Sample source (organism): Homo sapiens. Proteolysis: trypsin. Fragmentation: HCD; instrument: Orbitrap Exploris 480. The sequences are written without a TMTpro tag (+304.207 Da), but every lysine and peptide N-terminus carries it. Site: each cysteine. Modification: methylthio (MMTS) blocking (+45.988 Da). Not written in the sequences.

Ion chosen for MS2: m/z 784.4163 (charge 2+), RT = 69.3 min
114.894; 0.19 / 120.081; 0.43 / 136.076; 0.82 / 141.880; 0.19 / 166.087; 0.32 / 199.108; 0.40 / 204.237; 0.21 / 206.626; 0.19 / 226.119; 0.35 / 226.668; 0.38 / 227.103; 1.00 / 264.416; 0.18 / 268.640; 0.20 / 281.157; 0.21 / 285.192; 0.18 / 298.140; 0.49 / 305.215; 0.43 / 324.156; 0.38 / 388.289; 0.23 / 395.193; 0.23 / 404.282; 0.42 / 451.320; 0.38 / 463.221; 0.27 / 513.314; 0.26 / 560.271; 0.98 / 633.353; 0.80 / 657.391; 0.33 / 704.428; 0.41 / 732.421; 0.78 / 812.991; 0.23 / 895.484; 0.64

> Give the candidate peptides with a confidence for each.
VGDGVYLPPEAF
Assignment confidence: 99%

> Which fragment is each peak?
120.081,imm F
136.076,imm Y
166.087,y1
199.108,PE-28 internal
227.103,PE internal
298.140,PEA internal
305.215,cleaved tag
324.156,PPE internal
395.193,PPEA internal
404.282,b1
463.221,y4
560.271,y5
633.353,b4
704.428,a5
732.421,b5
895.484,b6